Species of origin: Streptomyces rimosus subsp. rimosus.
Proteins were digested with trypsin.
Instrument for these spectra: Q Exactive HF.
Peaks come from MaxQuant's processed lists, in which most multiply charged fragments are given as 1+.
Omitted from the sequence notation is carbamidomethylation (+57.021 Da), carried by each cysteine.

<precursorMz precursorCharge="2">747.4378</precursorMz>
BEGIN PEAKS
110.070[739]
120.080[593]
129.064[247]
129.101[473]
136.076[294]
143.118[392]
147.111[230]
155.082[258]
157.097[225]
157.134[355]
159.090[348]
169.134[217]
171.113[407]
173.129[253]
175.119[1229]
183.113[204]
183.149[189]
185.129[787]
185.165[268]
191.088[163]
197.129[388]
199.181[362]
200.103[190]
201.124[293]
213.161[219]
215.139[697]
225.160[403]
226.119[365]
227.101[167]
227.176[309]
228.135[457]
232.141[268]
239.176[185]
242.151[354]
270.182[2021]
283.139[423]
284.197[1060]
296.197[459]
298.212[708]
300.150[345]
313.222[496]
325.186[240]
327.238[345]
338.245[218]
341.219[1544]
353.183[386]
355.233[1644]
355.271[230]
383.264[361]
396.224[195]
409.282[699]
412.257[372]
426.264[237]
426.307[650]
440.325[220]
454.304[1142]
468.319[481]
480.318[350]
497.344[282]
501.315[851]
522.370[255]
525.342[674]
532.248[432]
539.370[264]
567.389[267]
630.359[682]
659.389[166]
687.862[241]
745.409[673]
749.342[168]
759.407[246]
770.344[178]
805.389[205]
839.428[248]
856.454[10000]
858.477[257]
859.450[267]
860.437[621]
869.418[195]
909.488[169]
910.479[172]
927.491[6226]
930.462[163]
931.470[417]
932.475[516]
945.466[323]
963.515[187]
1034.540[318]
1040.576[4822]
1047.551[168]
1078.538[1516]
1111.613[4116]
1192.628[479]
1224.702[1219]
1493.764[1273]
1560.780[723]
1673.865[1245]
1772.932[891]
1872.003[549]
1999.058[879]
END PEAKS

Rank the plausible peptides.
VGILALAPEEGLGVR
P(correct): 99%

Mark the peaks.
mz,ion
129.101,a2
143.118,internal GI-CO
157.097,b2
157.134,internal LA-CO
171.113,internal GI
175.119,y1
185.129,internal LA
199.181,internal IL-CO
227.101,internal PE
227.176,internal IL
228.135,internal GLG
270.182,b3
284.197,internal GIL
298.212,internal ILA
355.233,internal GILA
355.271,a4
383.264,b4
426.307,a5
454.304,b5
501.315,y5
567.389,b6
630.359,y6
759.407,y7
839.428,y8-NH3
856.454,y8
909.488,y9-H2O
927.491,y9
1040.576,y10
1111.613,y11
1224.702,y12

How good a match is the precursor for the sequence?
With a calculated m/z of 747.4379, the error comes to -0.2 ppm.

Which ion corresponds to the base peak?
m/z 856.454 corresponds to y8, i.e. the last 8 residues (PEEGLGVR), charge 1+.

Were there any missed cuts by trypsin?
No missed cleavages.